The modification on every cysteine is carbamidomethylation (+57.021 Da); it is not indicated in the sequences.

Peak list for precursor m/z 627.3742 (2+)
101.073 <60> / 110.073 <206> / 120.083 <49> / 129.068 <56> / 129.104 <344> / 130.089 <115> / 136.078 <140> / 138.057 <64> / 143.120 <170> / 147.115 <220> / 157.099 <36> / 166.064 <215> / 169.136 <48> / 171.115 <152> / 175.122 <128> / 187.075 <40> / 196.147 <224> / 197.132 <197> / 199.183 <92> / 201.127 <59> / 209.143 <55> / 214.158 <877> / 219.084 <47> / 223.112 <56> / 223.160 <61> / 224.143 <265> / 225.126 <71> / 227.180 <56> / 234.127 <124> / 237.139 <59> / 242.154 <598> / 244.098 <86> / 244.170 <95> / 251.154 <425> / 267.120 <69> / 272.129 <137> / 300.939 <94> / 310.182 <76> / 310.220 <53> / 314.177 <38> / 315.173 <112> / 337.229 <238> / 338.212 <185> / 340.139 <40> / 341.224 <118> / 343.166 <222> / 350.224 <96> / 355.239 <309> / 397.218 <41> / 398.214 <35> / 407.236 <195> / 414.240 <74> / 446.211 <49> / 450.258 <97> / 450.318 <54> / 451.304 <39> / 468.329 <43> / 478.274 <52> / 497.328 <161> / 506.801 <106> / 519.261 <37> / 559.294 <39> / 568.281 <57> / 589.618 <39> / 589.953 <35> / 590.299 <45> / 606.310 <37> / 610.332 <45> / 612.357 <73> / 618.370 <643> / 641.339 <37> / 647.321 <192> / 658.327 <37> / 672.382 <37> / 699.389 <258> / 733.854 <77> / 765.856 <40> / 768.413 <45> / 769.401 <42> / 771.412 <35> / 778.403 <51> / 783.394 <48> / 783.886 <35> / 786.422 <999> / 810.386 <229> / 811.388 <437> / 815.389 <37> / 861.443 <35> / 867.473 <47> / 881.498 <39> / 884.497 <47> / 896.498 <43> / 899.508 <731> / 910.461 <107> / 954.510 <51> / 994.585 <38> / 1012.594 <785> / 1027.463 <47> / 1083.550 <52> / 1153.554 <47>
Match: QIIISSDRPPK (very high, 99%)
Mods: none
Elemental formula: C55H96N16O17
Mass error: +15.9 ppm
Intensity explained: 56%
Backbone bonds with an ion: 9 of 10
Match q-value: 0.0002
Protein: Chromosomal replication initiator protein DnaA (dnaA, A0A1D2KLJ2)
Protein positions: 242-252
Organism: Brochothrix thermosphacta
Observed mass: 1252.734 Da
Order not shown by the fragments: Q1-I2
Labelled peaks:
786.422  y7
214.158  a2
1012.594  y9
899.508  y8
618.370  parent-H2O^2
242.154  b2
129.104  y1-H2O
355.239  b3
224.143  b2-H2O
699.389  y6
337.229  b3-H2O
147.115  y1
338.212  b3-NH3
497.328  y4
341.224  y3
130.089  y1-NH3
506.801  y9^2
450.258  y8^2
244.170  y2
199.183  internal II-CO
612.357  y5
225.126  b2-NH3
101.073  a1
201.127  internal IS
227.180  internal II
450.318  b4-H2O
768.413  y7-H2O
468.329  b4
896.498  b8-NH3
769.401  y7-NH3
881.498  y8-H2O
994.585  y9-H2O
Probably co-isolated: VGDAVYGAASADR [z=2] - b2 157.099, y1 175.122, b3 272.129, b4 343.166, y5 519.261, y6 590.299, y7 647.321, y8 810.386

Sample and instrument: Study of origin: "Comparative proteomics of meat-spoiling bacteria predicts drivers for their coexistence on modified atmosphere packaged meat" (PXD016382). Experimental condition: material: bacterial cells; medium: meat simulation medium; time: exponential growth phase. Proteins were cut into peptides with trypsin. Acquisition: HCD on Q Exactive HF-X.